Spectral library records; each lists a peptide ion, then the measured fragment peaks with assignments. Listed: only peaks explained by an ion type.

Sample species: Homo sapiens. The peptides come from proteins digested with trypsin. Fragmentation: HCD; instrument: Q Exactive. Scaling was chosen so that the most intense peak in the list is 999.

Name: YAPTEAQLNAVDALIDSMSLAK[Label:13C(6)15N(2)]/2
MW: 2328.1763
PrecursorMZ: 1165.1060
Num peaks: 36
136.08 218 imm(Y)
155.13 205 y1
171.11 268 int AV
181.10 388 int PT-H2O
199.11 538 int PT
207.11 204 a2
226.16 356 y2
310.14 756 int PTE-H2O
328.15 842 int PTE
399.19 922 int APTE
426.28 473 y4
527.25 875 int PTEAQ
562.25 219 b5
633.29 270 b6
640.33 391 int PTEAQL
644.35 694 y6
759.38 713 y7
761.35 245 b7
872.47 509 y8
874.44 214 b8
985.55 325 y9
1039.54 277 y20-NH3++
1048.05 381 y20++
1048.55 713 y20++ 13C
1056.59 544 y10
1171.61 999 y11
1270.68 636 y12
1341.72 580 y13
1455.76 894 y14
1456.77 927 y14 13C
1568.85 568 y15
1569.85 602 y15 13C
1696.91 217 y16
1697.91 271 y16 13C
1767.95 256 y17
1768.95 337 y17 13C
Certainty: highly likely

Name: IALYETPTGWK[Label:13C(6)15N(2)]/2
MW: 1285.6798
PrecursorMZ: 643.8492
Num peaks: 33
136.08 359 imm(Y)
137.12 53 y1-H2O
155.13 72 y1
157.13 601 a2
159.09 29 imm(W)
185.13 999 b2
199.11 31 int TP
249.16 314 int LY-CO
256.13 29 int PTG
265.12 36 int YE-CO
277.16 111 int LY
293.11 83 int YE
298.21 191 b3
341.21 68 y2
348.19 34 int ALY
394.16 38 int YET
398.23 130 y3
406.20 48 int LYE
442.21 57 int PTGW
477.24 25 int ALYE
486.24 25 y8-H2O++
499.28 47 y4
578.32 49 y5-H2O
596.33 591 y5
679.37 47 y6-H2O
697.38 408 y6
808.41 136 y7-H2O
826.42 505 y7
971.48 41 y8-H2O
989.49 625 y8
1084.56 29 y9-H2O
1102.57 328 y9
1173.61 206 y10
Certainty: almost certain

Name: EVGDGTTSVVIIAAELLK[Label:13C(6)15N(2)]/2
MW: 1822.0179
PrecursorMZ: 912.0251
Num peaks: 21
155.13 183 y1
173.06 282 int GD
201.12 928 a2
211.11 346 b2-H2O
229.12 258 b2
230.08 228 int GDG
268.21 164 y2
381.30 156 y3
383.16 184 b4-H2O
385.21 148 int IAAE
541.23 215 b6-H2O
581.38 260 y5
652.41 507 y6
765.50 475 y7
878.58 579 y8
977.65 999 y9
1076.72 391 y10
1163.75 511 y11
1264.80 571 y12
1422.87 199 y14
1594.93 192 y16
Certainty: highly likely

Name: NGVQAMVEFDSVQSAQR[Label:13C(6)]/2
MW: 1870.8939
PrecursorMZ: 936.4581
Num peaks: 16
172.07 542 b2
181.14 344 y1
216.10 217 int QS
271.14 782 b3
467.27 428 y4
595.33 260 y5
781.43 403 y7
896.44 336 y8
1043.52 479 y9
1172.58 999 y10
1271.62 811 y11
1402.66 485 y12
1403.67 536 y12 13C
1473.70 334 y13
1474.67 460 b14-H2O
1584.74 325 y14-NH3
Certainty: almost certain